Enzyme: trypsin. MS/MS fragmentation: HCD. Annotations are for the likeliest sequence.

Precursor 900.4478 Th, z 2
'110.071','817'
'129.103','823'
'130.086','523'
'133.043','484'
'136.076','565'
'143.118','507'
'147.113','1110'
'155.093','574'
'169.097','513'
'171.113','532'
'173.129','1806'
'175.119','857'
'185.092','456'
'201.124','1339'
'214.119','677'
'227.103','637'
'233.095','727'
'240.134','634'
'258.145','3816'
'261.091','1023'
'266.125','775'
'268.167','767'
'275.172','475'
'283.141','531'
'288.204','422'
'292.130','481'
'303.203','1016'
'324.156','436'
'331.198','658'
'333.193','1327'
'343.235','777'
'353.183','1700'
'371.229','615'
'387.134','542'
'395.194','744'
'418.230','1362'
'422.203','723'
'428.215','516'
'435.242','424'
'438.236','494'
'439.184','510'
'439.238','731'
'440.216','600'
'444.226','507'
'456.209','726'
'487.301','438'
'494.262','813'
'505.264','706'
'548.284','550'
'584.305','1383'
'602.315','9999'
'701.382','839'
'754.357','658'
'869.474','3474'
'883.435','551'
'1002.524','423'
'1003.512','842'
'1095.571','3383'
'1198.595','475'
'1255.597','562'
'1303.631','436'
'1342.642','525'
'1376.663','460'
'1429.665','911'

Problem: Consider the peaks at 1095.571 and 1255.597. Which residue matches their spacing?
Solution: Subtraction gives 160.026, which matches the residue mass of cysteine (C) with carbamidomethylation (160.031).

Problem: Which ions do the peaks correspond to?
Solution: 147.113 is y1 | 303.203 is y3 | 418.230 is y4 | 505.264 is y5 | 602.315 is y6 | 701.382 is y7 | 869.474 is y9 | 435.242 is y9^2+ | 1095.571 is y11 | 548.284 is y11^2+ | 1255.597 is y12 | 1342.642 is y13 | 1429.665 is y14 | 201.124 is b2 | 258.145 is b3 | 371.229 is b4 | 129.103 is y1-H2O | 130.086 is y1-NH3 | 584.305 is y6-H2O | 240.134 is b3-H2O | 173.129 is a2 | 343.235 is a4 | 143.118 is GL-CO internal | 169.097 is PA internal | 171.113 is GL internal | 185.092 is PS internal | 227.103 is PE internal | 268.167 is PAV internal | 324.156 is PEP internal | 387.134 is C[+57.0215]PE internal | 395.194 is PEPA internal | 456.209 is PSN[+0.9840]GV internal | 494.262 is PEPAV internal | 133.043 is C(cam) immonium

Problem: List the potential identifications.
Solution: TVGLSSC[+57.0215]PEPAVPSN[+0.9840]GVK (confident)

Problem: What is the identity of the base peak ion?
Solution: m/z 602.315: y6, the last 6 residues (PSNGVK), charge 1+.